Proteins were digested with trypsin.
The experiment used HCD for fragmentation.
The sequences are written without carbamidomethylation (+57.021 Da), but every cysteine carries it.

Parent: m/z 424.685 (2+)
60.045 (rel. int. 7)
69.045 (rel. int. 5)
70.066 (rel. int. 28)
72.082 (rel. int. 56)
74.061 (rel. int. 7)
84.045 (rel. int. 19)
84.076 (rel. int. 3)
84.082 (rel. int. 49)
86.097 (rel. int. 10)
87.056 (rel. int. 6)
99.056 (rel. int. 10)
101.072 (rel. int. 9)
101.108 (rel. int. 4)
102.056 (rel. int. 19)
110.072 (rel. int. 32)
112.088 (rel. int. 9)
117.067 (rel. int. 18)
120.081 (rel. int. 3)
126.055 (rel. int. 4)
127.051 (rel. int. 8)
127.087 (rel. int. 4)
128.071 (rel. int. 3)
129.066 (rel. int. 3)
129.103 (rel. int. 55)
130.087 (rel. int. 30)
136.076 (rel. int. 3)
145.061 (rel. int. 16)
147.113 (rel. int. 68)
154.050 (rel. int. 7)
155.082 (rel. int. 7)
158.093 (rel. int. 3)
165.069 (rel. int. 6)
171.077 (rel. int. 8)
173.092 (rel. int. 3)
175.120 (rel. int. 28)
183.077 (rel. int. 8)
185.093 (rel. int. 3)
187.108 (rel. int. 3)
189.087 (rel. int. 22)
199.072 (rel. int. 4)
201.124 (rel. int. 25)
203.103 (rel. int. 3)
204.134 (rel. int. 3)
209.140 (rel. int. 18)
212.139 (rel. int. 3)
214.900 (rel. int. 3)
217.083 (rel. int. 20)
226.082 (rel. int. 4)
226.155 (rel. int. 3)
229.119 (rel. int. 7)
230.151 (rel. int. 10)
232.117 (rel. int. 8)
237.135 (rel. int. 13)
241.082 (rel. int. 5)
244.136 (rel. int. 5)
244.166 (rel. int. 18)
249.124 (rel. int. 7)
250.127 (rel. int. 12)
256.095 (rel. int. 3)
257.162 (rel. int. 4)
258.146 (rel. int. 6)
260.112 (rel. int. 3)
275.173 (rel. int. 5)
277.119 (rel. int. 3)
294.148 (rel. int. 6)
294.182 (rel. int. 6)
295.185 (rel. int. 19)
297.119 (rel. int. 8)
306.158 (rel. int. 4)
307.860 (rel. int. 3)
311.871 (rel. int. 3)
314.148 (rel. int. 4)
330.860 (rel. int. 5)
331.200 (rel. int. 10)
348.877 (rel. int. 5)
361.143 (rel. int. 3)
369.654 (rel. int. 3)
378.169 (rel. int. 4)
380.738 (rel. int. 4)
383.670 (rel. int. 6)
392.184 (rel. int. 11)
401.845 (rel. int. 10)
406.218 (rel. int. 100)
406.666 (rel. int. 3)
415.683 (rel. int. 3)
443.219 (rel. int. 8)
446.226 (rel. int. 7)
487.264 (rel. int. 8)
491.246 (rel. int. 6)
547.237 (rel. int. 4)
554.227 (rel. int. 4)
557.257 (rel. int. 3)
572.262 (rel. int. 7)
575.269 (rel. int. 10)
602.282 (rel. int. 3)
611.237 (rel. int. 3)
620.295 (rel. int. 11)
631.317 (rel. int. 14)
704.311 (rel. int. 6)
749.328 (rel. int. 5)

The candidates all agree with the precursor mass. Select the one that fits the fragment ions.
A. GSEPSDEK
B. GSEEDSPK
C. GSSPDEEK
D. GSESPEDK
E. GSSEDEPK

Answer: B (GSEEDSPK). Count of matched b and y ions: 4 for A, 7 for B, 3 for C, 4 for D and 4 for E.

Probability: 99%
Annotated peaks:
mz,ion
147.113,y1
129.103,y1-H2O
84.082,immonium K-NH3
130.087,y1-NH3
70.066,immonium P
84.045,immonium E-H2O
102.056,immonium E
117.067,a2
244.166,y2
145.061,b2
575.269,y5
331.200,y3
127.051,b2-H2O
60.045,immonium S
446.226,y4
704.311,y6
101.108,immonium K
557.257,y5-H2O
256.095,b3-H2O
415.683,precursor-H2O 2+
226.155,y2-H2O